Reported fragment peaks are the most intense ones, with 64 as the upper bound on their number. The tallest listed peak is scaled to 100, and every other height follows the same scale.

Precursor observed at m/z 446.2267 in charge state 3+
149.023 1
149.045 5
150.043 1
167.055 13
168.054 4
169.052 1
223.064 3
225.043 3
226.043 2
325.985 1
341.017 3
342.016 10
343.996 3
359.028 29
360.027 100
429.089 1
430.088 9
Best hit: IM(ox)KETNDWRK, low
Neutral mass: 1335.658 Da
Fragment ions: none

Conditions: Origin (species): Nitrososphaera viennensis EN76. Conditions of this sample: strain: EN76; material: membrane fraction; medium: freshwater medium with ammonium chloride and pyruvate; setting: continuous bioreactor culture; extract: n-dodecyl-beta-D-maltoside solubilised membrane proteins, gel bands. The digest was prepared with trypsin. Mass spectrometer: Q Exactive HF. Multiply charged fragments may be listed at their singly charged m/z, since the data were charge-deconvoluted.